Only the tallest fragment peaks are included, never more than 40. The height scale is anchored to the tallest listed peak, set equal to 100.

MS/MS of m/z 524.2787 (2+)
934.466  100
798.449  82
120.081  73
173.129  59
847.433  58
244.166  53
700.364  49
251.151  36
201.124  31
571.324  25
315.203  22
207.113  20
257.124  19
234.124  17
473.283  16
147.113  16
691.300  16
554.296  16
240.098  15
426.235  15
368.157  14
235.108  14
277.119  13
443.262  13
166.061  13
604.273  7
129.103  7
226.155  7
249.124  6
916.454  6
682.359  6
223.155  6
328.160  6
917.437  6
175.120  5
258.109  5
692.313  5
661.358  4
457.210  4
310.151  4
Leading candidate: ISFEQQAPK (0.99)
Error: +3.0 ppm
Share of listed intensity explained: 74%
Bond coverage: 8 of 8
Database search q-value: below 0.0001
Protein: Valine--tRNA ligase (valS, Q57DG5)
Location: 813-821
Species: Brucella abortus
Peak assignments: 934.466 is y(8); 120.081 is imm(F); 173.129 is a(2); 847.433 is y(7); 244.166 is y(2); 700.364 is y(6); 201.124 is b(2); 571.324 is y(5); 315.203 is y(3); 207.113 is int. SF-CO; 257.124 is int. QQ; 147.113 is y(1); 554.296 is y(5)-NH3; 240.098 is int. EQ-H2O; 426.235 is y(4)-NH3; 235.108 is int. SF; 277.119 is int. FE; 443.262 is y(4); 129.103 is y(1)-H2O; 226.155 is y(2)-H2O; 249.124 is int. FE-CO; 916.454 is y(8)-H2O; 682.359 is y(6)-H2O; 328.160 is int. QQA; 917.437 is y(8)-NH3; 258.109 is int. EQ

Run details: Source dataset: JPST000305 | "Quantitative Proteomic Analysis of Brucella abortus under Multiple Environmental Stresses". Species sampled: Brucella abortus. Sample conditions: strain: 104-M; material: cells. Protease used: trypsin. The data come from Q Exactive.